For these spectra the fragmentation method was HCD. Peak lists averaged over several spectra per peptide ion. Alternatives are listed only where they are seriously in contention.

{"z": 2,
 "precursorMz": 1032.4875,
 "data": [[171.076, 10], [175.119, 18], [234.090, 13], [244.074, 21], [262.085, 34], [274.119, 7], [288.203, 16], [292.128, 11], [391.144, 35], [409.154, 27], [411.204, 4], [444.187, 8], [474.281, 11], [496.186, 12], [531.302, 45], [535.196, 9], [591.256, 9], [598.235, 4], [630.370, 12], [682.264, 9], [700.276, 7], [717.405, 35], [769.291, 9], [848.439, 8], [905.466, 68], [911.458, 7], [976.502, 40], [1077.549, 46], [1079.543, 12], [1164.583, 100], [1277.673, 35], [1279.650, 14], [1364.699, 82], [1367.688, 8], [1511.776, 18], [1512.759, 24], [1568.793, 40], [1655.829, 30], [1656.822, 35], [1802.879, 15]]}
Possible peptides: {"C[Carbamidomethyl]TFSGFSLSTAGMSVGWIR": "confident"}
Theoretical neutral mass: 2062.9605 Da | Explained intensity: 92% | Bonds covered: 17 of 18
Annotation: 175.119: y1+, 288.203: y2+, 474.281: y3+, 531.302: y4+, 630.370: y5+, 717.405: y6+, 848.439: y7+, 905.466: y8+, 976.502: y9+, 1077.549: y10+, 1164.583: y11+, 1277.673: y12+, 1364.699: y13+, 1511.776: y14+, 1568.793: y15+, 1655.829: y16+, 1802.879: y17+, 262.085: b2+, 409.154: b3+, 496.186: b4+, 700.276: b6+, 244.074: b2-H2O+, 391.144: b3-H2O+, 535.196: b5-H2O+, 682.264: b6-H2O+, 769.291: b7-H2O+, 234.090: a2+, 274.119: internal FSG-H2O, 292.128: internal FSG, 1512.759: y14+ M+1, 1656.822: y16+ M+1